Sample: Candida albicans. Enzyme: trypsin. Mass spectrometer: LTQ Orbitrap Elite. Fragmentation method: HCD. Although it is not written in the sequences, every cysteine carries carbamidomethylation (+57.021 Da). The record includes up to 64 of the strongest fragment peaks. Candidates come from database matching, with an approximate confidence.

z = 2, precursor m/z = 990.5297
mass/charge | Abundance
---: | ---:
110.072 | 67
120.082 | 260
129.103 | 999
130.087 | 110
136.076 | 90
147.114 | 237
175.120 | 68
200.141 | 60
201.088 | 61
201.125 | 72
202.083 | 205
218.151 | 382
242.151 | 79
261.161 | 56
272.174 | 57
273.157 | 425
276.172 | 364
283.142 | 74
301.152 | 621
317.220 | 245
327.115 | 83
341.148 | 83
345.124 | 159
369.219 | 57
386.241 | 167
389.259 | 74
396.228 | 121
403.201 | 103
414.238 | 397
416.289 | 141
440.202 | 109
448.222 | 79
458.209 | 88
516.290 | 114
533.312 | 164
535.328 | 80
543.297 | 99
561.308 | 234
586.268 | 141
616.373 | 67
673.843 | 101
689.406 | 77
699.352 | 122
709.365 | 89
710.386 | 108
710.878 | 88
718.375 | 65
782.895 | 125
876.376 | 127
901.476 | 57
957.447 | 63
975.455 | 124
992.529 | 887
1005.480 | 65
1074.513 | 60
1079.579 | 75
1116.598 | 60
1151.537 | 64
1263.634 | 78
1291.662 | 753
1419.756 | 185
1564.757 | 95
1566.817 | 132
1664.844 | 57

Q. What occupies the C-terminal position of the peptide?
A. Lysine, i.e. K.

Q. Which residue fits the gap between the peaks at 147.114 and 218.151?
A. The residue mass of alanine (A) is 71.037, which matches the gap of 71.037.

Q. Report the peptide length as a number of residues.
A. A total of 19 residues.

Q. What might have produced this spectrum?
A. SGGVLFKPDQSFTAEVVAK 99%

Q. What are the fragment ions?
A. 147.114 [y1], 218.151 [y2], 317.220 [y3], 416.289 [y4], 616.373 [y6], 1079.579 [y10], 1291.662 [y12], 1419.756 [y13], 710.386 [y13++], 1566.817 [y14], 202.083 [b3], 301.152 [b4], 414.238 [b5], 561.308 [b6], 689.406 [b7], 901.476 [b9], 1263.634 [b12], 718.375 [b14++], 1564.757 [b15], 782.895 [b15++], 129.103 [y1-H2O], 130.087 [y1-NH3], 200.141 [y2-H2O], 201.125 [y2-NH3], 283.142 [b4-H2O], 396.228 [b5-H2O], 543.297 [b6-H2O], 673.843 [b13-H2O++], 709.365 [b14-H2O++], 273.157 [a4], 386.241 [a5], 533.312 [a6], 201.088 [internal AE], 261.161 [internal LF], 276.172 [internal FK], 341.148 [internal PDQ], 389.259 [internal LFK], 120.082 [imm F]

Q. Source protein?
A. Peroxisomal hydratase-dehydrogenase-epimerase (FOX2, A0A1D8PJ13), residues 251 to 269.

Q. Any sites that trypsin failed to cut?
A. Missed sites: 0.